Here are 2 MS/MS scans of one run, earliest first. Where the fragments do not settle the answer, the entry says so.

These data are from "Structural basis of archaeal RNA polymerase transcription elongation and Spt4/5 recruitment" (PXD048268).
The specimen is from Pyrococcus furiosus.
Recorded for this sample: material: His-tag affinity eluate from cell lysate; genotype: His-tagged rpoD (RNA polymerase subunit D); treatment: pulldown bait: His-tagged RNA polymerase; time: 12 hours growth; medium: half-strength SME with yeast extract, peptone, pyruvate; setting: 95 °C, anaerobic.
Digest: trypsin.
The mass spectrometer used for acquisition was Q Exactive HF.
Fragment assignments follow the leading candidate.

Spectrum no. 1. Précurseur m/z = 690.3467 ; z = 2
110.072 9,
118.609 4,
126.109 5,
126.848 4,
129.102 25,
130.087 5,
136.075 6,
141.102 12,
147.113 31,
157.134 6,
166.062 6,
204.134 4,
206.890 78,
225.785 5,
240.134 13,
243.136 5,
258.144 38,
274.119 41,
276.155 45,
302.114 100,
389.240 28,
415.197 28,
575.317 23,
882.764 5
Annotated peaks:
129.102,y1-H2O
130.087,y1-NH3
147.113,y1
240.134,b2-H2O
258.144,b2
389.240,y3
Best match: KEM(+15.99)TAREEEIK
Est. probability: 0.60
Lower-ranked matches: -
Precursor neutral mass: 1378.679 Da

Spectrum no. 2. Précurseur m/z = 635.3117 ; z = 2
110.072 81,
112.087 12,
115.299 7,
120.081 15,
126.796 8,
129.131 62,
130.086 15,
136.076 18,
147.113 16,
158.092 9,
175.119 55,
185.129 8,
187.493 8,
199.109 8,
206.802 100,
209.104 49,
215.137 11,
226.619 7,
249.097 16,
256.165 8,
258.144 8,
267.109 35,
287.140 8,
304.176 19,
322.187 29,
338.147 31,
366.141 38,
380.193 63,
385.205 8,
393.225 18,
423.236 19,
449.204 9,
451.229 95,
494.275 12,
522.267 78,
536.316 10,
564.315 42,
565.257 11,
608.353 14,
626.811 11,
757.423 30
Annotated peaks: no assignments
Best match: unidentified
Precursor neutral mass: 1268.609 Da